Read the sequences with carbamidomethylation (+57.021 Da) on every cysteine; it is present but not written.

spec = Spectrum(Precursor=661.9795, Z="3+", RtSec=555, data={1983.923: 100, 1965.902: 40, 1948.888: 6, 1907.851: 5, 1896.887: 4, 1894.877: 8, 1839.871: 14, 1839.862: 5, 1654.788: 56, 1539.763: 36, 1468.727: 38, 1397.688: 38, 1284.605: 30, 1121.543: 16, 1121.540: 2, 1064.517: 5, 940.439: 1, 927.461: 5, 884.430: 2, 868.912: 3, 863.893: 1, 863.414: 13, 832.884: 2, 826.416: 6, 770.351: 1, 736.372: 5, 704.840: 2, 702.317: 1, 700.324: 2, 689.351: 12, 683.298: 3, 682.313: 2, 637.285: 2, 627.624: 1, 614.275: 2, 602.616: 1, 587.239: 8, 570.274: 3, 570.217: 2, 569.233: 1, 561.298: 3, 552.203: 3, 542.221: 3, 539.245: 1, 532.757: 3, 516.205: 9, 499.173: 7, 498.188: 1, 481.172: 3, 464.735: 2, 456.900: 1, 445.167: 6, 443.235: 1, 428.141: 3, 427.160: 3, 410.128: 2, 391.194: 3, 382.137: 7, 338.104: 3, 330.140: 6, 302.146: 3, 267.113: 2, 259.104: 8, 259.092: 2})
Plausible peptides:
1) SGNADAALYGHTHQAVSER 99%
Modified residues: none
Monoisotopic mass: 1982.9195 Da
Precursor mass error: -1.4 ppm
Share of listed intensity explained: 78%
Bond coverage: 15 of 18
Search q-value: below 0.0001
Protein: Phosphodiesterase, MJ0936 family (Amuc_0099, B2ULQ0)
Location: 110-128
Protein's organism: Akkermansia muciniphila
Measured neutral mass: 1982.917 Da
Order not shown by the fragments: A15-V16, S17-R19
Fragment ions:
ion	m/z
precursor	1983.923
y15	1654.788
y13	1468.727
y12	1397.688
y14	1539.763
y11	1284.605
y10	1121.543
y17	1839.871
y16(2+)	863.414
y6	689.351
b6	516.205
b3	259.104
b7	587.239
b6-17	499.173
y7	826.416
b4	330.140
b5	445.167
y8	927.461
y9	1064.517
y18	1896.887
b5-17	428.141
y5	561.298
a4	302.146
b8-17	683.298
y3	391.194
b5-18	427.160
b8-18	682.313
b7-17	570.217
b8	700.324
y18-17(2+)	940.439
b7-18	569.233
b6-18	498.188

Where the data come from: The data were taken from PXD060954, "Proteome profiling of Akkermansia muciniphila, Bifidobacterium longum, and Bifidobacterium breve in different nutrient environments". Taxonomy: Akkermansia muciniphila ATCC BAA-835. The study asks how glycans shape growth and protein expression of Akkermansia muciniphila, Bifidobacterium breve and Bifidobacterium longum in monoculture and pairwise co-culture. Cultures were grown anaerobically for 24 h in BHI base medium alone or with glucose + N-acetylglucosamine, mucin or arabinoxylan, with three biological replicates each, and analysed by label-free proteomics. Recorded for this sample: strain: ATCC BAA-835; treatment: monoculture; medium: BHI base medium; material: cell pellet; time: 24 h. Proteolytic enzyme: trypsin. Recorded on timsTOF Pro.